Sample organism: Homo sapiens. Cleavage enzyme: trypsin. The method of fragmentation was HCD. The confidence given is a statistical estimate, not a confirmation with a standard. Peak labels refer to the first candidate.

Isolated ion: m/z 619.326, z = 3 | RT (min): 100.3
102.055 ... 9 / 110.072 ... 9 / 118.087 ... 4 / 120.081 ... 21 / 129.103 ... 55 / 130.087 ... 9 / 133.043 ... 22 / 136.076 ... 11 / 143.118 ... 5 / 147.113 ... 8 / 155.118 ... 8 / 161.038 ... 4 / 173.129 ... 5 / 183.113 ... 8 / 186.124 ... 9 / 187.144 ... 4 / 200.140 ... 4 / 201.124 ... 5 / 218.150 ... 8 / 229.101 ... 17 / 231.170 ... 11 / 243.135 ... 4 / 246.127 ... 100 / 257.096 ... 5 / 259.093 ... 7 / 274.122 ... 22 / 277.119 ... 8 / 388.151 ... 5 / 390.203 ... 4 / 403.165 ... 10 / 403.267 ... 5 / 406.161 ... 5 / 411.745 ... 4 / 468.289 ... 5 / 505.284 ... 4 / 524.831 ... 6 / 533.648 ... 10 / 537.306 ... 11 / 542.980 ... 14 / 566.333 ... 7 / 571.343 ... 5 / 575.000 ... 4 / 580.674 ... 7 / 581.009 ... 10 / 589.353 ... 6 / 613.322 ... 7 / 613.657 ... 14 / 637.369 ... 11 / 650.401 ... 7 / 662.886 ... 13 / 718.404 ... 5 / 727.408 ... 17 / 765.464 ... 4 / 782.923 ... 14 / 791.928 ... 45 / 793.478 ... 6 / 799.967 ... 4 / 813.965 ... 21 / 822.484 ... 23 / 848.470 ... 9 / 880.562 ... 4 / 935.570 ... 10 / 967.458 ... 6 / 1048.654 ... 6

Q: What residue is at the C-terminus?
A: The residue is lysine (K).

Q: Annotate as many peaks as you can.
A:
102.055: Imm-E
120.081: Imm-F
129.103: y1-H2O
130.087: y1-NH3
133.043: a1
136.076: Imm-Y
147.113: y1
186.124: int GK
200.140: y2-H2O
201.124: y2-NH3
218.150: y2
243.135: int LE
246.127: a2
259.093: int EE
274.122: b2
277.119: int EF
388.151: int EEF-H2O
390.203: int FEL
403.165: b3
403.267: y4
406.161: int EEF
411.745: y8++
468.289: y9++
524.831: y10++
566.333: y5
589.353: y11++
613.322: precursor-H2O+++
613.657: precursor-NH3+++
637.369: y6
662.886: y12++
718.404: y13-H2O++
727.408: y13++
765.464: y7
782.923: y14-H2O++
791.928: y14++
822.484: y8
848.470: y15++
935.570: y9
1048.654: y10

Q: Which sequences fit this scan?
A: {"C[+57.0215]LEEFELLGKAYGKAK": "99%"}

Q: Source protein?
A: Eukaryotic translation initiation factor 3 subunit C-like protein (EIF3CL, B5ME19), residues 79 to 94 (not unique: other genes encoding it, 1).

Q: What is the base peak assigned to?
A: The peak at m/z 246.127 belongs to a2, i.e. the first 2 residues (CL), charge 1+, minus CO.

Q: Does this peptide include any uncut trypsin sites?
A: The peptide has 2, after K10 and K14.

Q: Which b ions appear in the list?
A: b2 and b3.